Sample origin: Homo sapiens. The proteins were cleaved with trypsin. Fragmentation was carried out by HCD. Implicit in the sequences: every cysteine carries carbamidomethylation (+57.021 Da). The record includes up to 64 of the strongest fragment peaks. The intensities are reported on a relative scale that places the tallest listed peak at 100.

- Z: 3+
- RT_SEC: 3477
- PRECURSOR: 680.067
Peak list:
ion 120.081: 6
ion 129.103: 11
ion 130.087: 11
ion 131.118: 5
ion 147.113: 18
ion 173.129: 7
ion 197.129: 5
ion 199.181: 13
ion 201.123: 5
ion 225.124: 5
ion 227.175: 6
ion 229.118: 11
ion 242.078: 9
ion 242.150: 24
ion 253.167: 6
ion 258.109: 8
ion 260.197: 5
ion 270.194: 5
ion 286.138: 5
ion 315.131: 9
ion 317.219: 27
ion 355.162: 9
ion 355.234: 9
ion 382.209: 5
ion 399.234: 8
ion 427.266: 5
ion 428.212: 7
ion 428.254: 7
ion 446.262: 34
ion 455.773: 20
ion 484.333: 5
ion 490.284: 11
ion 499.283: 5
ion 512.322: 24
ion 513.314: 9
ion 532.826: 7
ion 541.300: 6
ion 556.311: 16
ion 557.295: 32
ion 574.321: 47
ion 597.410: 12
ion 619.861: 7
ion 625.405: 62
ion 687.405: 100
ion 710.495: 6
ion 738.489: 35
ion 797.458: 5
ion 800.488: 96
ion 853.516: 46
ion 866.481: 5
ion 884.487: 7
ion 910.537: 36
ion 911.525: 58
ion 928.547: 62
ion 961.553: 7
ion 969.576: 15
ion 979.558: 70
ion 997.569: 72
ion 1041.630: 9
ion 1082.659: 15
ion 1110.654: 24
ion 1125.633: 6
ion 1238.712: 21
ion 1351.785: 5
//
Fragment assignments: 147.113 y1; 260.197 y2; 317.219 y3; 446.262 y4; 574.321 y5; 687.405 y6; 800.488 y7; 928.547 y8; 1041.630 y9; 270.194 b2; 399.234 b3; 512.322 b4; 625.405 b5; 738.489 b6; 853.516 b7; 427.266 b7++; 910.537 b8; 455.773 b8++; 997.569 b9; 499.283 b9++; 1110.654 b10; 1238.712 b11; 619.861 b11++; 1351.785 b12; 129.103 y1-H2O; 130.087 y1-NH3; 428.254 y4-H2O; 556.311 y5-H2O; 557.295 y5-NH3; 911.525 y8-NH3; 253.167 b2-NH3; 382.209 b3-NH3; 979.558 b9-H2O; 490.284 b9-H2O++; 597.410 a5; 710.495 a6; 969.576 a9; 1082.659 a10; 173.129 int SL-CO; 199.181 int LI-CO; 201.123 int SL; 227.175 int LI; 229.118 int LD; 242.150 int LQ; 258.109 int QE; 286.138 int LDG; 315.131 int QEG; 355.234 int LQL; 428.212 int IQEG
Peptide call: IRELILDGSLQLIQEGLK
Conf.: very strong
Not ruled out: -
Modifications: none; Molecular formula: C91H160N24O28; Explained intensity: 92%; Bonds covered: 16 of 17; Residues the ladder does not order: I1-R2